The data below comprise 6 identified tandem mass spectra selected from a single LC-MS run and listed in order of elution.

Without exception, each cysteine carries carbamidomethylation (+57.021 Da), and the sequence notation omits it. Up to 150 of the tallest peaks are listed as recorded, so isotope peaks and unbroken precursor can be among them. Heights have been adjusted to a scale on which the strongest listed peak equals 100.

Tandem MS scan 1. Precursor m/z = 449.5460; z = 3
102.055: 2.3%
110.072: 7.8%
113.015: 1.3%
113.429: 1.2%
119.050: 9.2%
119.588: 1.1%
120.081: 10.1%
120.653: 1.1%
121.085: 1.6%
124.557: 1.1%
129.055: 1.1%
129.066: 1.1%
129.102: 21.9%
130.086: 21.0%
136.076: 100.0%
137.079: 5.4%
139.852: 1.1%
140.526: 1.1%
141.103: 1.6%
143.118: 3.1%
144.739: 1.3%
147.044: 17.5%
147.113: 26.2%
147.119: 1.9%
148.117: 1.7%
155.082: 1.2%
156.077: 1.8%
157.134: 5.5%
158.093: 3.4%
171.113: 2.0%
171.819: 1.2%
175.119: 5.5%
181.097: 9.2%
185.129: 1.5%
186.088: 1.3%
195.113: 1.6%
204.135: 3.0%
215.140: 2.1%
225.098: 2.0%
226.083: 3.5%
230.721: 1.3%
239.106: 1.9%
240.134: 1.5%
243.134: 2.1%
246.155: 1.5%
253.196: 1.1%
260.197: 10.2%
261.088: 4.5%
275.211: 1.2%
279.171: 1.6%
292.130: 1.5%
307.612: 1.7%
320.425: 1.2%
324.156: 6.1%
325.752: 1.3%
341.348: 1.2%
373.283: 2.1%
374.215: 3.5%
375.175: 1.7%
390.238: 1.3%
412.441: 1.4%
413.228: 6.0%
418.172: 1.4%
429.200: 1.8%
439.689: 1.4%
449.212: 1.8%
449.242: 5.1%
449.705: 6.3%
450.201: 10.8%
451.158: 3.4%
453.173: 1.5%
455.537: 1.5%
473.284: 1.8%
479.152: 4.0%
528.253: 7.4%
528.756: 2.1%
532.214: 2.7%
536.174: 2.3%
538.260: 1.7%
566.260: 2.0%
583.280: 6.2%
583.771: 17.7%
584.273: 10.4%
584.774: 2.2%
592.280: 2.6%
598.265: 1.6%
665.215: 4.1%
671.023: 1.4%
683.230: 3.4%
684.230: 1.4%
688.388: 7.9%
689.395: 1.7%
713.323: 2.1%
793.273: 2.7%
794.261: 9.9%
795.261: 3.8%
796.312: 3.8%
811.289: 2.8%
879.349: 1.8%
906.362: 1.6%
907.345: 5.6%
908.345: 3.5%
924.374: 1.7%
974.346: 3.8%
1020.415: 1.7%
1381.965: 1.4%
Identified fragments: 102.055 E immonium, 110.072 H immonium, 129.102 y1-H2O, 130.086 y1-NH3, 136.076 Y immonium, 137.079 Y immonium 13C, 147.113 y1, 148.117 y1 13C, 215.140 int(EI-CO), 243.134 int(EI), 260.197 y2, 292.130 b2, 373.283 y3, 413.228 y7²⁺, 429.200 int(GEEI), 453.173 int(HGEE), 528.253 y9²⁺, 528.756 y9²⁺ 13C, 583.280 y10-H2O²⁺, 583.771 y10-NH3²⁺, 584.273 y10-NH3²⁺ 13C, 584.774 y10-NH3²⁺ 13C2, 592.280 y10²⁺, 688.388 y6, 689.395 y6 13C, 974.346 b8
Candidates, best first:
#1 YQDDHGEEILK | 99%
Theoretical neutral mass: 1345.6150 Da
Matched intensity: 54%
Precursor neutral mass: 1345.616 Da
Residues the ladder does not order: G6-E8

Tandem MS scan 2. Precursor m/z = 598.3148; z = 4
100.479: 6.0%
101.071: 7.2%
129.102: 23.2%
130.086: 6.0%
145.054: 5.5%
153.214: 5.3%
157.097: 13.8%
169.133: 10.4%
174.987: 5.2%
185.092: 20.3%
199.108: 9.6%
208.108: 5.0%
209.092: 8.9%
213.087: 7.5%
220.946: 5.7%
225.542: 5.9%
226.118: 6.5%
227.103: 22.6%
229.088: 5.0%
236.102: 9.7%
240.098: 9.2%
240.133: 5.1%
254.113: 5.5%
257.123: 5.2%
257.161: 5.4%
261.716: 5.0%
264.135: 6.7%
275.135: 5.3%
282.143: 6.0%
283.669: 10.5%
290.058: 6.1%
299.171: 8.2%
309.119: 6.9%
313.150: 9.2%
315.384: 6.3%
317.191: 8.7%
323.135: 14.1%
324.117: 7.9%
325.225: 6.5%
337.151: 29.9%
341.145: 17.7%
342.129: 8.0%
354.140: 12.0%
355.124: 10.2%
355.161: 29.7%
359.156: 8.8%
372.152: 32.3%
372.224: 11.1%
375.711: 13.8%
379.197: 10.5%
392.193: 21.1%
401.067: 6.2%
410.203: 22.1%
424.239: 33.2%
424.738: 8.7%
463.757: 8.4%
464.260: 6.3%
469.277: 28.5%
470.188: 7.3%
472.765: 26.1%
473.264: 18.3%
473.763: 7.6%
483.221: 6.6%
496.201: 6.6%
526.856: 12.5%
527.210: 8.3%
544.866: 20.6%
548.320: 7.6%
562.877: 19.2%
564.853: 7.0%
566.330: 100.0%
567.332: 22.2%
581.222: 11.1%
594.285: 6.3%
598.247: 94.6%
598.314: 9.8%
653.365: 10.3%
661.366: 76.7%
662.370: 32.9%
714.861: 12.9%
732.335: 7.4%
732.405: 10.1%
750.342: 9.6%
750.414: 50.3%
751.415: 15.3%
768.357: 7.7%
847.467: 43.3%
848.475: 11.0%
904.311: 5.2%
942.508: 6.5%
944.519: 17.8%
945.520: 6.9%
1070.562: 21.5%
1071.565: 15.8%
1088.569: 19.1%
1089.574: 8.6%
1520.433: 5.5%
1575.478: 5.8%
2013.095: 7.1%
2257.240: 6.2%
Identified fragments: 101.071 Q immonium, 129.102 y1-H2O, 130.086 y1-NH3, 157.097 int(PS-CO), 185.092 int(PS), 199.108 a2, 209.092 b2-H2O, 226.118 int(PQ), 227.103 b2, 257.161 y2-H2O, 282.143 b5-NH3²⁺, 283.669 y5²⁺, 313.150 int(PSQ), 325.225 int(KPV), 337.151 b3-H2O, 355.161 b3, 359.156 int(PSSS), 372.224 y3, 375.711 y7²⁺, 379.197 int(SPPP), 410.203 int(PPSQ), 424.239 y8²⁺, 424.738 y8²⁺ 13C, 463.757 y9-H2O²⁺, 464.260 y9-H2O²⁺ 13C, 469.277 y4, 472.765 y9²⁺, 473.264 y9²⁺ 13C, 473.763 y9²⁺ 13C2, 566.330 y5, 567.332 y5 13C, 594.285 int(PPSQPS), 598.314 parent⁴⁺, 653.365 y6, 661.366 b6-H2O, 662.370 b6-H2O 13C, 714.861 b14-H2O²⁺, 732.405 y7-H2O, 750.414 y7, 751.415 y7 13C, 847.467 y8, 848.475 y8 13C, 942.508 b9-H2O, 944.519 y9, 945.520 y9 13C, 1070.562 b10-H2O, 1071.565 b10-H2O 13C, 1088.569 b10, 1089.574 b10 13C
Candidates, best first:
#1 EPQKPVPPSQPSSSPPPSPPPQK | 90%
Theoretical neutral mass: 2389.2278 Da
Matched intensity: 63%
Source protein: Light-harvesting complex-like protein OHP2, chloroplastic (OHP2, Q9FEC1)
Precursor neutral mass: 2389.230 Da
Residues the ladder does not order: E1-P2, K4-Q10, P11-S14, P21-K23

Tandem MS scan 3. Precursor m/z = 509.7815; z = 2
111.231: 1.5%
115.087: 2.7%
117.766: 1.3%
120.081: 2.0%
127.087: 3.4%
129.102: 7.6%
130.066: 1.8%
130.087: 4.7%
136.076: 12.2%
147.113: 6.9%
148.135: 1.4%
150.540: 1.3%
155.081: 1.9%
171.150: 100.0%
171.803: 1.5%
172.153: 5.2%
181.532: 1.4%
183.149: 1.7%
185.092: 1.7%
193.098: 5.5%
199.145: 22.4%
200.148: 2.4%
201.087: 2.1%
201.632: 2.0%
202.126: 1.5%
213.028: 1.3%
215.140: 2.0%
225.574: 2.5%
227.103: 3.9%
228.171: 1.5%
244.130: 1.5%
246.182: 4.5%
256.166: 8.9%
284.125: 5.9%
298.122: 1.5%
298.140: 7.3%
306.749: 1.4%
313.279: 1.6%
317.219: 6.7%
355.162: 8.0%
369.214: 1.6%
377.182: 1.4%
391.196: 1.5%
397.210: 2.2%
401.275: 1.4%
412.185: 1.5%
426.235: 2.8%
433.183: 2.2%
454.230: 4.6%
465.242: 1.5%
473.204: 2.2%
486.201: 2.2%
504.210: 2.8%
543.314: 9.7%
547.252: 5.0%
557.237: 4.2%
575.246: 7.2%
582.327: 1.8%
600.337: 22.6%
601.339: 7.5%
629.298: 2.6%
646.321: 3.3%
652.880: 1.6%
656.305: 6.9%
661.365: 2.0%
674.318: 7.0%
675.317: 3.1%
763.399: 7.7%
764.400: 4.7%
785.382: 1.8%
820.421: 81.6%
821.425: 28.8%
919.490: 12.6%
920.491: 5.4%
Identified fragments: 127.087 int(GP-CO), 129.102 y1-H2O, 130.087 y1-NH3, 136.076 Y immonium, 147.113 y1, 155.081 int(GP), 171.150 a2, 172.153 a2 13C, 199.145 b2, 200.148 b2 13C, 201.087 int(EA), 227.103 int(PE), 228.171 a3, 246.182 y2, 256.166 b3, 284.125 int(GPE), 298.140 int(PEA), 317.219 y3, 355.162 int(GPEA), 377.182 int(VGYG), 397.210 int(PEAV), 543.314 y5, 582.327 y6-H2O, 600.337 y6, 601.339 y6 13C, 763.399 y7, 764.400 y7 13C, 820.421 y8, 821.425 y8 13C, 919.490 y9, 920.491 y9 13C
Candidates, best first:
#1 VVGYGPEAVK | 99%
Theoretical neutral mass: 1017.5495 Da
Matched intensity: 79%
Precursor neutral mass: 1017.548 Da
Residues the ladder does not order: P6-E7

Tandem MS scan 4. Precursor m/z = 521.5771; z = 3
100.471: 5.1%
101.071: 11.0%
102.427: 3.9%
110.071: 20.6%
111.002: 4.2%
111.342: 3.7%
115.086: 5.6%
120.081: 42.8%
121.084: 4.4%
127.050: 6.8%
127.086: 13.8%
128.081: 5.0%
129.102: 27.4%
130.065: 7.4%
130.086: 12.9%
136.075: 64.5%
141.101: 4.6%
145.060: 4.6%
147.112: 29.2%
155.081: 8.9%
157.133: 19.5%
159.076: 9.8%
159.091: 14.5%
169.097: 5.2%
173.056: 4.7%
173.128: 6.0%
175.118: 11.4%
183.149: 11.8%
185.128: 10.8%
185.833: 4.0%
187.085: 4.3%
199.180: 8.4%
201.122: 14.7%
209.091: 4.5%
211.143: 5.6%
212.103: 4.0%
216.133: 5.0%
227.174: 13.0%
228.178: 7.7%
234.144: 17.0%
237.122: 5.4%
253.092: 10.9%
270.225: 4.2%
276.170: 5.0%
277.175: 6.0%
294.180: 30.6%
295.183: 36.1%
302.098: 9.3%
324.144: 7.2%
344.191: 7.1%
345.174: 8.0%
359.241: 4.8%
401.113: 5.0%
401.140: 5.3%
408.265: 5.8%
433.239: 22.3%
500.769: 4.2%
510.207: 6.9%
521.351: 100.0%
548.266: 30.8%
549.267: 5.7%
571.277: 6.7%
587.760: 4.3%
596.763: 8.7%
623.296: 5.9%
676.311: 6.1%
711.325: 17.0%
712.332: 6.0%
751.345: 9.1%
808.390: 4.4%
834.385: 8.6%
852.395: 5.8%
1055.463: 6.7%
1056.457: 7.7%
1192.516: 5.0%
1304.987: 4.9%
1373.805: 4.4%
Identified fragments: 101.071 Q immonium, 110.071 H immonium, 129.102 y1-H2O, 130.086 y1-NH3, 136.075 Y immonium, 147.112 y1, 157.133 a2, 159.076 int(GT), 159.091 W immonium, 185.128 b2, 216.133 y2-H2O, 234.144 y2, 253.092 int(HD), 324.144 int(WH), 344.191 y3-H2O, 345.174 y3-NH3, 433.239 y4, 510.207 int(AWHD), 548.266 y5, 549.267 y5 13C, 587.760 y11-H2O²⁺, 596.763 y11²⁺, 623.296 b5, 676.311 b6-H2O, 711.325 y6, 712.332 y6 13C, 751.345 b7, 834.385 b8-H2O, 852.395 b8, 1055.463 y10, 1192.516 y11
Candidates, best first:
#1 LAWHDAGTYDAQSK | 99%
Theoretical neutral mass: 1561.7161 Da
Matched intensity: 47%
Precursor neutral mass: 1561.709 Da
Residues the ladder does not order: L1-A2, A6-G7, A11-Q12

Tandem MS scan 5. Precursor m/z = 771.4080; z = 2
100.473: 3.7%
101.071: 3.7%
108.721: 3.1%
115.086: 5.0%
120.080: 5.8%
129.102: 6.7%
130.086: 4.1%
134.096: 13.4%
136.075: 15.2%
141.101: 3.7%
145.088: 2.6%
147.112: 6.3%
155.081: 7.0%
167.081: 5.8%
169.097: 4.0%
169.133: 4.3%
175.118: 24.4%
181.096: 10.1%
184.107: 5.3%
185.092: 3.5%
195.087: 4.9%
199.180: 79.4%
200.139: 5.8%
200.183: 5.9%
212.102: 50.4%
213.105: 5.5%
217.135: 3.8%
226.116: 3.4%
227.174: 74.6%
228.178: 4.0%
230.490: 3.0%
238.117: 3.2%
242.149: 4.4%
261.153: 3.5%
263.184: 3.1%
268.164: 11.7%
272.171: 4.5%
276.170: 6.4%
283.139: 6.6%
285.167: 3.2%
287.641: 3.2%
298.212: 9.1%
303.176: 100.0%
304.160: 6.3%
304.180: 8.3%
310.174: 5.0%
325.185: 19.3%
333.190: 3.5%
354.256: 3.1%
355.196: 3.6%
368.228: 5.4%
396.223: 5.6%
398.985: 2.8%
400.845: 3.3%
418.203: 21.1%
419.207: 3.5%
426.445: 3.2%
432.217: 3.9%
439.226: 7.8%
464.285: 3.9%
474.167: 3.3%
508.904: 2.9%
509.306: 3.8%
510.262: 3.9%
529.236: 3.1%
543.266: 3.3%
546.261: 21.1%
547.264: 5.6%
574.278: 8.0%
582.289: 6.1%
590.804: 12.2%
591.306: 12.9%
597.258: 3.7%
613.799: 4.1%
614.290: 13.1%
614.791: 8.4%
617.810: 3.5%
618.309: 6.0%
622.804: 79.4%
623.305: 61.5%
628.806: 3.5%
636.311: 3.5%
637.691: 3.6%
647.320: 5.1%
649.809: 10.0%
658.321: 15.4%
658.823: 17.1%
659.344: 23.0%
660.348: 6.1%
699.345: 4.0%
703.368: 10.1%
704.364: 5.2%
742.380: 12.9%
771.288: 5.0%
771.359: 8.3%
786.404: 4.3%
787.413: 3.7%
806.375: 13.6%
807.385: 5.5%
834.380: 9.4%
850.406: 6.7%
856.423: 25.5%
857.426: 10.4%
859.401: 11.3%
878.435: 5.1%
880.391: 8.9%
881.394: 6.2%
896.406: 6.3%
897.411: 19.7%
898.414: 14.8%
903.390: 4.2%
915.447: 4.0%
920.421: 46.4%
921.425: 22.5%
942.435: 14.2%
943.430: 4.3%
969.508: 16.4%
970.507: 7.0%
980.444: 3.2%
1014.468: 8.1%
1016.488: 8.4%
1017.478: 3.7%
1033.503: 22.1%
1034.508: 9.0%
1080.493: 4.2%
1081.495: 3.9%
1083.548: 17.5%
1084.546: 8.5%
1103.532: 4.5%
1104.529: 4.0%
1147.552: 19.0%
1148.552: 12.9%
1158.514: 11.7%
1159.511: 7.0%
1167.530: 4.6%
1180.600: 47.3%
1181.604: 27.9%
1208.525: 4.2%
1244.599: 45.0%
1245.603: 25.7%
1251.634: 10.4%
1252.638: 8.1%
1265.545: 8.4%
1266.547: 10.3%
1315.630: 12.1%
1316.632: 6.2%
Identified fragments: 101.071 Q immonium, 141.101 int(AP-CO), 169.097 int(AP), 175.118 y1, 184.107 int(PN-CO), 199.180 a2, 200.183 a2 13C, 212.102 int(PN), 213.105 int(PN) 13C, 227.174 b2, 228.178 b2 13C, 242.149 int(LQ), 283.139 int(APN), 285.167 y2-H2O, 298.212 b3, 303.176 y2, 304.180 y2 13C, 325.185 int(PNL), 396.223 int(LAPN), 418.203 y3, 419.207 y3 13C, 439.226 int(PNLN), 509.306 b5, 529.236 y4-NH3, 546.261 y4, 547.264 y4 13C, 574.278 y9²⁺, 590.804 y10-CH4SO²⁺, 591.306 y10-CH4SO²⁺ 13C, 613.799 y10-H2O²⁺, 614.290 y10-NH3²⁺, 614.791 y10-NH3²⁺ 13C, 622.804 y10²⁺, 623.305 y10²⁺ 13C, 649.809 y11-NH3²⁺, 658.321 y11²⁺, 658.823 y11²⁺ 13C, 659.344 y5, 660.348 y5 13C, 699.345 int(PNLNM(ox)L), 742.380 y6-CH4SO, 806.375 y6, 807.385 y6 13C, 856.423 y7-CH4SO, 857.426 y7-CH4SO 13C, 903.390 y7-NH3, 920.421 y7, 921.425 y7 13C, 969.508 y8-CH4SO, 970.507 y8-CH4SO 13C, 1033.503 y8, 1034.508 y8 13C, 1083.548 y9-CH4SO, 1084.546 y9-CH4SO 13C, 1147.552 y9, 1148.552 y9 13C, 1180.600 y10-CH4SO, 1181.604 y10-CH4SO 13C, 1244.599 y10, 1245.603 y10 13C, 1251.634 y11-CH4SO, 1252.638 y11-CH4SO 13C, 1315.630 y11, 1316.632 y11 13C
Candidates, best first:
#1 LLAPNLNM(ox)LQDQR | 99%
Theoretical neutral mass: 1540.8032 Da
Matched intensity: 71%
Precursor neutral mass: 1540.801 Da
Residues the ladder does not order: none

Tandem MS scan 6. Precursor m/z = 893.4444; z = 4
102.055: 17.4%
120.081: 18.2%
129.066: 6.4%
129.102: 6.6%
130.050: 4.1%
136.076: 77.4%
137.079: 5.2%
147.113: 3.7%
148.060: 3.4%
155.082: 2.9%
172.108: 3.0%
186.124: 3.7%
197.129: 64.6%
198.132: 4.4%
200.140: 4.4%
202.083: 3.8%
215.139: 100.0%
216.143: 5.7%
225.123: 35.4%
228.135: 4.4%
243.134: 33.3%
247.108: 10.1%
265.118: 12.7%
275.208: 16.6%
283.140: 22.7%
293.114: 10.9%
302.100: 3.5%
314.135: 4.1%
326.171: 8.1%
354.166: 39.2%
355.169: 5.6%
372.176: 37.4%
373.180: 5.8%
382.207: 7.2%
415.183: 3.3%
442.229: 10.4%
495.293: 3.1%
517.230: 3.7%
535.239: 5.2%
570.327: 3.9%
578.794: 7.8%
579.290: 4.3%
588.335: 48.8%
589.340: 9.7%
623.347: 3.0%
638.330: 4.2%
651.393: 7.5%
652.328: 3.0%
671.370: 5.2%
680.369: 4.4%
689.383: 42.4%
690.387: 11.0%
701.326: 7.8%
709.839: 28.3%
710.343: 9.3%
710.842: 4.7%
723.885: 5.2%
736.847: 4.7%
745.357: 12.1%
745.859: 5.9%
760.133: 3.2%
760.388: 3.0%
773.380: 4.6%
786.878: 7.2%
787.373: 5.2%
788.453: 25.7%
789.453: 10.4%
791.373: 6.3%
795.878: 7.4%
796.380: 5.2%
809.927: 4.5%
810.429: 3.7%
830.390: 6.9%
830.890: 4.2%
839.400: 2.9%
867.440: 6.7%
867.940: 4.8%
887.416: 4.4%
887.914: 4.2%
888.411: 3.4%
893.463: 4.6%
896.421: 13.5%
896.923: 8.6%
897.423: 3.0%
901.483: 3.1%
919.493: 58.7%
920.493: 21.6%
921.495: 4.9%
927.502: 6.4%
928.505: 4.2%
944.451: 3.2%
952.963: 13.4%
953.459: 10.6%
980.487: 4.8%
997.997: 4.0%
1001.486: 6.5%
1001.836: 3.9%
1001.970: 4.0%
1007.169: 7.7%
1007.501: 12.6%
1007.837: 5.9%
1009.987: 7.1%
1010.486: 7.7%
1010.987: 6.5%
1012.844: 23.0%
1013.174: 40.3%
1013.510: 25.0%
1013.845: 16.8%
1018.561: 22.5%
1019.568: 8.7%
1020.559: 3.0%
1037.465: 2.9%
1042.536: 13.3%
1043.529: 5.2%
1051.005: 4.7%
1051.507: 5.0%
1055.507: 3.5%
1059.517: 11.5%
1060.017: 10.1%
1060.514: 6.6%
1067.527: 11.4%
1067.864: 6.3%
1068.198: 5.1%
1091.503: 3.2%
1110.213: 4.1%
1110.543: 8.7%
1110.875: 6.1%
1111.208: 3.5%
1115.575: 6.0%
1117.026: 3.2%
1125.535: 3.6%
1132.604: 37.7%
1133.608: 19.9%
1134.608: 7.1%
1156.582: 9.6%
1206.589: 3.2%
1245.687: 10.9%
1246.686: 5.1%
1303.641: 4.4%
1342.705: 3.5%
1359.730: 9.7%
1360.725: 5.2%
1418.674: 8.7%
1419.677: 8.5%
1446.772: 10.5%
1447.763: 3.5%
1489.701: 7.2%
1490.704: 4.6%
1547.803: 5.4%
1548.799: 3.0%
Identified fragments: 102.055 a1, 120.081 F immonium, 129.102 y1-H2O, 136.076 Y immonium, 137.079 Y immonium 13C, 147.113 y1, 155.082 int(PG), 200.140 int(QV-CO), 202.083 int(SN), 215.139 a2, 216.143 a2 13C, 225.123 b2-H2O, 228.135 int(QV), 243.134 b2, 265.118 int(EY-CO), 275.208 y2, 283.140 int(PGQ), 293.114 int(EY), 314.135 int(PTD), 354.166 b3-H2O, 355.169 b3-H2O 13C, 372.176 b3, 373.180 b3 13C, 382.207 int(PGQV), 415.183 int(TPTD), 442.229 int(PTDK), 495.293 int(PGQVL), 517.230 b4-H2O, 535.239 b4, 570.327 y5-H2O, 588.335 y5, 589.340 y5 13C, 623.347 y11²⁺, 651.393 int(PGQVLR), 671.370 y6-H2O, 680.369 y12²⁺, 689.383 y6, 690.387 y6 13C, 723.885 y13²⁺, 788.453 y7, 789.453 y7 13C, 809.927 y15²⁺, 810.429 y15²⁺ 13C, 867.440 y16²⁺, 867.940 y16²⁺ 13C, 901.483 y8-H2O, 919.493 y8, 920.493 y8 13C, 921.495 y8 13C2, 980.487 y26³⁺, 997.997 y18²⁺, 1012.844 y27³⁺, 1013.174 y27³⁺ 13C, 1013.510 y27³⁺ 13C2, 1013.845 y27³⁺ 13C3, 1018.561 y9, 1019.568 y9 13C, 1055.507 y19²⁺, 1110.213 y29³⁺, 1110.543 y29³⁺ 13C, 1110.875 y29³⁺ 13C2, 1111.208 y29³⁺ 13C3, 1115.575 y10-NH3, 1132.604 y10, 1133.608 y10 13C, 1134.608 y10 13C2, 1245.687 y11, 1246.686 y11 13C, 1342.705 y12-NH3, 1359.730 y12, 1360.725 y12 13C, 1446.772 y13, 1447.763 y13 13C, 1547.803 y14, 1548.799 y14 13C
Candidates, best first:
#1 EIEYPGQVLRFEDNFDATSNLNVMVTPTDKK | 99%
Theoretical neutral mass: 3569.7348 Da
Matched intensity: 67%
Source protein: Oxygen-evolving enhancer protein 2-1, chloroplastic (PSBP1, Q42029)
Precursor neutral mass: 3569.748 Da
Residues the ladder does not order: E1-I2, G6-E12, N14-F15, P27-D29

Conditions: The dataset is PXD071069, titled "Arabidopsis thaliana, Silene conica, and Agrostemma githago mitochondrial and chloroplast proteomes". Experimental condition: organism: Arabidopsis thaliana; strain: Col-0; material: purified chloroplasts from rosette leaves; time: about 9 weeks after sowing; medium: potting mix, short day (10 h light); extract: PreOmics iST lysis, S-trap tryptic digest. Cleaved with trypsin. Mass spectrometer: Q Exactive HF. Fragmentation method: HCD.